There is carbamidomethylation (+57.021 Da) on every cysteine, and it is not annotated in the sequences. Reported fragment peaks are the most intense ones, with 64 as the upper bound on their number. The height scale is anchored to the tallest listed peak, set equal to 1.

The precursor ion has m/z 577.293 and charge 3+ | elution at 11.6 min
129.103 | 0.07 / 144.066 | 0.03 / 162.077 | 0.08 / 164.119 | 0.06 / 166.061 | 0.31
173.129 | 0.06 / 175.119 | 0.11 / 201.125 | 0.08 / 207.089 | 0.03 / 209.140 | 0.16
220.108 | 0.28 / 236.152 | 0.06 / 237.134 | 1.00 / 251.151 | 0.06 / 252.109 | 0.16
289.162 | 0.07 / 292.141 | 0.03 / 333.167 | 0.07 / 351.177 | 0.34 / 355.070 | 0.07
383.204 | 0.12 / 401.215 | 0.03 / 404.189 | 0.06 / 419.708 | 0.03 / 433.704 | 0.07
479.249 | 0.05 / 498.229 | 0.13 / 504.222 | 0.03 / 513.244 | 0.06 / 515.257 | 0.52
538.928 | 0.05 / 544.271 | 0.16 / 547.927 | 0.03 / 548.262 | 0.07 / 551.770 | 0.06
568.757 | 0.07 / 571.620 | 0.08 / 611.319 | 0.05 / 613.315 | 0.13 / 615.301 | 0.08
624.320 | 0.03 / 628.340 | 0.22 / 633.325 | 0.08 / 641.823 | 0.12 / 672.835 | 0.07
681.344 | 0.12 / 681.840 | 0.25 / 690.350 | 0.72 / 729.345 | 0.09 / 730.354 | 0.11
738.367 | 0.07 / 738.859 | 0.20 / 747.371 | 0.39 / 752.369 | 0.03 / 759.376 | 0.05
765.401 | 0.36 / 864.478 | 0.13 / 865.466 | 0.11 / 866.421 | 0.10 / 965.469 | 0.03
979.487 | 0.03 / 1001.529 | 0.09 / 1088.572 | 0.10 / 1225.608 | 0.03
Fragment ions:
289.162  y(2) +RN
515.257  y(4) +PE
628.340  y(5) +L
765.401  y(6) +H
383.204  y(6)^2+
1001.529  y(8) +HV
1225.608  y(10) +HS
613.315  y(10)^2+
641.823  y(11)^2+ +G
690.350  y(12)^2+ +P
747.371  y(13)^2+ +N
544.271  y(14)^3+ +H
237.134  b(2) +VH
351.177  b(3) +N
729.345  b(7)
433.704  b(8)^2+ +H
965.469  b(9) +V
551.770  b(10)^2+ +H
498.229  y(4)-NH3
611.319  y(5)-NH3
681.344  y(12)-H2O^2+
681.840  y(12)-NH3^2+
738.367  y(13)-H2O^2+
738.859  y(13)-NH3^2+
333.167  b(3)-H2O
209.140  a(2)
571.620  p-NH3^3+
251.151  internal HL
252.109  internal HN
292.141  internal PGH
615.301  internal PGHSHV
Assignment: VHNPGHSHVHLPERN
ID confidence: 99%
Monoisotopic mass: 1728.8557 Da | Share of listed intensity explained: 70% | Cleavages seen: 11 of 14 | Protein match: Zinc transporter ZIP10 (SLC39A10, Q9ULF5) | Residues: 272-286 | Species: Homo sapiens | Precursor neutral mass: 1728.857 Da

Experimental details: Sample species: Homo sapiens. The fragments were produced by HCD.